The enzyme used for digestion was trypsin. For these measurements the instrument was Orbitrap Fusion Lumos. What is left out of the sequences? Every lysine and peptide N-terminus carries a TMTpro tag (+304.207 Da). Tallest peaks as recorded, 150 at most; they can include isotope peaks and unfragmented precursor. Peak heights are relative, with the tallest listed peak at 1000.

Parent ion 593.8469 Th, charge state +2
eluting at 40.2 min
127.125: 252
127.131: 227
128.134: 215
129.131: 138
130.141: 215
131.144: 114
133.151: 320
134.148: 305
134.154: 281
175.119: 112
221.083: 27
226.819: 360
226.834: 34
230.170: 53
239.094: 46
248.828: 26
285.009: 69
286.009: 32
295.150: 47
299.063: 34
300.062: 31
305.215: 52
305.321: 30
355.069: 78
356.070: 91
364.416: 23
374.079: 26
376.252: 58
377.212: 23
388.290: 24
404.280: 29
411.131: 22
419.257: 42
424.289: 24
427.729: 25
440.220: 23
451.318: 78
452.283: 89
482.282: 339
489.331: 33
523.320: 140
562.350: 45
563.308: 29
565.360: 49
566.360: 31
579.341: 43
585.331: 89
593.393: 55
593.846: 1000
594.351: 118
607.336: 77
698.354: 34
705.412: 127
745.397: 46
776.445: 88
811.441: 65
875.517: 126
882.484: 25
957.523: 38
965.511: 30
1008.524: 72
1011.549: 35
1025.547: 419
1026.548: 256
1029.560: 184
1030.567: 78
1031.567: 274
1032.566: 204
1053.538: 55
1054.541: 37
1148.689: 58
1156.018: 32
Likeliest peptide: ALTDAVHR
ID confidence: almost certain, 99%
Competing matches: none
PTMs: only the fixed ones
Chemical formula: C45[13C]7H88N14[15N]2O15
Monoisotopic mass: 1185.6791 Da
Mass error: +0.2 ppm
Bonds covered: 6 of 7
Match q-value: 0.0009
Precursor neutral mass: 1185.679 Da
Matched peaks: 593.846 p++ | 482.282 y4+ | 133.151 reporter | 134.148 reporter | 134.154 reporter | 127.125 reporter | 127.131 reporter | 130.141 reporter | 128.134 reporter | 129.131 reporter | 705.412 b4+ | 875.517 b6+ | 594.351 p++ isotope | 131.144 reporter | 175.119 y1+ | 585.331 p-NH3++ | 776.445 b5+ | 811.441 y7+ | 376.252 b1+ | 305.215 tag ion | 295.150 y2-NH3+ | 698.354 y6+ | 489.331 b2+